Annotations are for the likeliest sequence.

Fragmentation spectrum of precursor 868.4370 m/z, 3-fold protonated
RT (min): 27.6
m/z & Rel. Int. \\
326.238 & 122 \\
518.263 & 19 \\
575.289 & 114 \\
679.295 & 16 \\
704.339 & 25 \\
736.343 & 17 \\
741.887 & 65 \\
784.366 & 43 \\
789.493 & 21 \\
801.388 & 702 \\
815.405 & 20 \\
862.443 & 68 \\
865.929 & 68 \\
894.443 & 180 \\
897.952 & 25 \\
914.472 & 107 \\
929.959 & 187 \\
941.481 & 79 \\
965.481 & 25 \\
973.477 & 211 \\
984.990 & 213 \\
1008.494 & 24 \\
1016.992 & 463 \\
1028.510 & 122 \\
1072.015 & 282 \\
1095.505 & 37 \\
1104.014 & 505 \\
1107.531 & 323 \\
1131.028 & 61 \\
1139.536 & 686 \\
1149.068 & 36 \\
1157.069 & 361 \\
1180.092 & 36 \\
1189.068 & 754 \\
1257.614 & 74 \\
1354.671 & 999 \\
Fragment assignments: b3 = 326.238, y4 = 518.263, y5 = 575.289, y6 = 704.339, y13^2 = 741.887, y7-17 = 784.366, y7 = 801.388, y14^2 = 815.405, precursor-18^3 = 862.443, y15^2 = 865.929, y16^2 = 894.443, y8 = 914.472, y17^2 = 929.959, b18-18^2 = 941.481, y18^2 = 973.477, y19-64^2 = 984.990, y19^2 = 1016.992, y9 = 1028.510, y20-64^2 = 1072.015, y20-17^2 = 1095.505, y20^2 = 1104.014, y21-64^2 = 1107.531, y21-17^2 = 1131.028, y21^2 = 1139.536, y22-64^2 = 1157.069, y22^2 = 1189.068, y11 = 1257.614, y12 = 1354.671
Best candidate: IIVAC[Propionamide]SSAGTM[Oxidation]KPTQNLPEGQQSR - high
PTMs: propionamide on C5 and oxidation on M11
Calculated mass: 2602.2843 Da
Precursor mass error: +1.9 ppm
Bond coverage: 18 of 23
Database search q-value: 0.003
Source protein: Rhodanese-like domain-containing protein 14, chloroplastic (At4g27700, Q94A65)
Protein positions: 162-185
Organism: Arabidopsis thaliana

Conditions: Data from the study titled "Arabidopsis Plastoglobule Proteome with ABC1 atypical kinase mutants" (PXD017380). The sample was sourced from Arabidopsis thaliana. Proteolytic enzyme: trypsin. These spectra were measured on Q Exactive.